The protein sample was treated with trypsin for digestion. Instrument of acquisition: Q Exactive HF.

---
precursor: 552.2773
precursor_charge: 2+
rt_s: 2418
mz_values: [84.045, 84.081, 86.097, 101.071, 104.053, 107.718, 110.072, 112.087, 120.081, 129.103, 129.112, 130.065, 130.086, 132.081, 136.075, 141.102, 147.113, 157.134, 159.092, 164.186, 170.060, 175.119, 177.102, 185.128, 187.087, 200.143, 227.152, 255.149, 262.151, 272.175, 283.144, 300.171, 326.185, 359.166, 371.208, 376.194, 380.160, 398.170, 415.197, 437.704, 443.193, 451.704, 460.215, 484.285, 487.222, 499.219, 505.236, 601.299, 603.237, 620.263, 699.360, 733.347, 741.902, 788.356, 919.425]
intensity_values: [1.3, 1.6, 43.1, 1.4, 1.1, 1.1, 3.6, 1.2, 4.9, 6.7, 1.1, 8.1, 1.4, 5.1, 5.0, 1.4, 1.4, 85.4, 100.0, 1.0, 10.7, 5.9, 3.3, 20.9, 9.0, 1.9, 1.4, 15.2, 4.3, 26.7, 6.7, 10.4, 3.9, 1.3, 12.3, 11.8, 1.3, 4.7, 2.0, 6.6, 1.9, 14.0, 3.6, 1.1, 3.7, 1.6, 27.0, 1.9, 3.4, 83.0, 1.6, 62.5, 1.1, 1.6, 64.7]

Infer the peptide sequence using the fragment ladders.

Precursor at m/z 552.2773 and 2+, hence neutral mass 1102.540 Da.

y ions: C-terminus first, starting mass water plus a proton (19.018):
y1 175.119: +156.101 = R
y2 262.151: +87.032 = S
y3 376.194: +114.043 = N
y4 505.236: +129.042 = E
y5 620.263: +115.027 = D
y6 733.347: +113.084 = L/I
y7 919.425: +186.078 = W
MH+ exceeds the last y ion by 184.12, corresponding to perhaps A + L/I (order unknown)

For the b series, read from the N-terminus and start from a proton (1.007):
b2 185.128: +184.121 = perhaps A + L/I (order unknown)
b3 371.208: +186.080 = W

Reading, N- to C-terminus: (184.121 Da)WLDENSR (unresolved stretches are given as masses). Mass does not tell L from I, so L stands for either.

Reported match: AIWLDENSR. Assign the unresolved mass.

AI accounts for the 184.121 gap (calc. 184.121).
Whole peptide: calculated 1102.541 Da, measured 1102.540.

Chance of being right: 99%
Labelled peaks: 84.045 imm(E-H2O); 86.097 imm(L/I); 112.087 imm(R-NH3); 129.112 imm(R); 157.134 a2+; 159.092 imm(W); 175.119 y1+; 185.128 b2+; 262.151 y2+; 272.175 IW-CO internal; 300.171 IW internal; 359.166 y3-NH3+; 371.208 b3+; 376.194 y3+; 415.197 WLD internal; 451.704 y7-NH3++; 460.215 y7++; 487.222 y4-H2O+; 505.236 y4+; 603.237 y5-NH3+; 620.263 y5+; 733.347 y6+; 919.425 y7+